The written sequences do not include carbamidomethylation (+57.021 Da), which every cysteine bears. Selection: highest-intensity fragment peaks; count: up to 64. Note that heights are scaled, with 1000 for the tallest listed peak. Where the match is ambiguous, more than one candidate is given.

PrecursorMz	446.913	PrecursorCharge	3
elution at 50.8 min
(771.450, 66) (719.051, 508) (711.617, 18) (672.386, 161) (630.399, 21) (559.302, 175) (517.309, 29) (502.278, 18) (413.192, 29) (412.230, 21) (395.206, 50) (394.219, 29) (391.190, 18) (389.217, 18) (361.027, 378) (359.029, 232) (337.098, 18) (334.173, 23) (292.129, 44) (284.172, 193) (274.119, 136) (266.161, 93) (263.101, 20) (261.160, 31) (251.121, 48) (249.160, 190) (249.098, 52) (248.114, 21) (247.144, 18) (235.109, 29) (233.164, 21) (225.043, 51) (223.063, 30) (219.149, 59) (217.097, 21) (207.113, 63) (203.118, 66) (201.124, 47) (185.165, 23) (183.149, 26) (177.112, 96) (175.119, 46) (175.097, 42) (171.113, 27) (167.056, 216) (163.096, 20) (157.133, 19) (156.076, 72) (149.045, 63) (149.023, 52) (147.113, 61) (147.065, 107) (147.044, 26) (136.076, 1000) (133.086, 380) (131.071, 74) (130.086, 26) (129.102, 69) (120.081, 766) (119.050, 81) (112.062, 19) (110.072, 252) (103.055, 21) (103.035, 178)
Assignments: 110.07 -> imm H | 120.08 -> imm F | 129.10 -> y1-H2O | 130.09 -> y1-NH3 | 136.08 -> imm Y | 147.11 -> y1 | 171.11 -> internal LG | 207.11 -> internal SF-CO | 217.10 -> internal SF-H2O | 219.15 -> internal FV-CO | 233.16 -> internal IF-CO | 235.11 -> internal SF | 247.14 -> internal FV | 249.16 -> a2 | 261.16 -> internal IF | 266.16 -> y2-H2O | 274.12 -> internal GSF-H2O | 284.17 -> y2 | 292.13 -> internal GSF | 334.17 -> b3 | 389.22 -> internal IFQ | 394.22 -> y3-H2O | 395.21 -> y3-NH3 | 412.23 -> y3 | 413.19 -> internal FQH | 559.30 -> y4 | 672.39 -> y5 | 771.45 -> y6
Peptide call: YLGSFVIFQHK
Estimated confidence: 99%
Backbone bonds with an ion: 7 of 10
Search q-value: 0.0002
Protein match: Tex protein (TPE_1888, S5ZP07)
Observed mass: 1337.717 Da
Residues the ladder does not order: Y1-G3, S4-F5

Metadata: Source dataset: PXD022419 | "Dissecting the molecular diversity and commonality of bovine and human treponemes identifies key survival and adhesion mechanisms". Experimental condition: organism: Treponema pedis; material: cell pellet. Proteolysis was carried out with trypsin. The instrument in this experiment was Q Exactive.